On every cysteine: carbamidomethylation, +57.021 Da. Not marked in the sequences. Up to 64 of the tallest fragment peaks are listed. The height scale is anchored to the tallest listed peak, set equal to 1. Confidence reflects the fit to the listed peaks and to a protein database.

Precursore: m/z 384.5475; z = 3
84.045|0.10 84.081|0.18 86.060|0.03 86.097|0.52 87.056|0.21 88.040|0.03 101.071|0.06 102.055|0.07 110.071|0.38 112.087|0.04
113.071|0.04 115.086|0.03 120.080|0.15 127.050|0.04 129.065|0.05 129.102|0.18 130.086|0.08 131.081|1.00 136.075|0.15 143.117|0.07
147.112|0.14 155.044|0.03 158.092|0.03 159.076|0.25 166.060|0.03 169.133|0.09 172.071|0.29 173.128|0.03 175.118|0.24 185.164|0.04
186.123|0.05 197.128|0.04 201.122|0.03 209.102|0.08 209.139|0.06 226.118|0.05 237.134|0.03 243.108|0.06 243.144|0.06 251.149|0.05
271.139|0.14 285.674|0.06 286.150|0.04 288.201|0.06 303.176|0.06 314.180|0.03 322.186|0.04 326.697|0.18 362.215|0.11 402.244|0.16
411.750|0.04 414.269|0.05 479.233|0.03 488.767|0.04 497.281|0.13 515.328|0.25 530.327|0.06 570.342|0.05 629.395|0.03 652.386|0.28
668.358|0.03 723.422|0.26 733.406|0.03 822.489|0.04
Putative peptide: SAGNVAHLVQR 99%
PTMs: none
Calculated monoisotopic mass: 1150.6207 Da
Share of listed intensity explained: 70%
Bond coverage: 8 of 10
Protein match: Osteoclast-stimulating factor 1 (CD2AP, A0A671TZT2)
Location: 83-93
Observed mass: 1150.621 Da
Assigned peaks: 84.05 -> immonium Q-NH3 | 86.10 -> immonium L/I | 87.06 -> immonium N | 101.07 -> immonium Q | 110.07 -> immonium H | 112.09 -> immonium R-NH3 | 129.07 -> int AG | 131.08 -> a2 | 158.09 -> y1-NH3 | 159.08 -> b2 | 172.07 -> int GN | 175.12 -> y1 | 209.10 -> int AH | 243.11 -> int AGN | 251.15 -> int HL | 271.14 -> int GNV | 286.15 -> y2-NH3 | 303.18 -> y2 | 322.19 -> int AHL | 326.70 -> y5²⁺ | 362.22 -> y6²⁺ | 402.24 -> y3 | 411.75 -> y7²⁺ | 488.77 -> y9-NH3²⁺ | 497.28 -> y9²⁺ | 515.33 -> y4 | 652.39 -> y5 | 723.42 -> y6 | 822.49 -> y7

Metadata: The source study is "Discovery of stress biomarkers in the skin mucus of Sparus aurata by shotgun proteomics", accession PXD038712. The sample comes from Sparus aurata. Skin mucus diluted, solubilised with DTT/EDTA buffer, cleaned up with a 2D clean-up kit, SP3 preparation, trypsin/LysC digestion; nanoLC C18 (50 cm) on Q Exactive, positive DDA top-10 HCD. Experimental condition: material: skin mucus; treatment: hypoxia. For digestion, trypsin was used. The spectra were recorded on Q Exactive.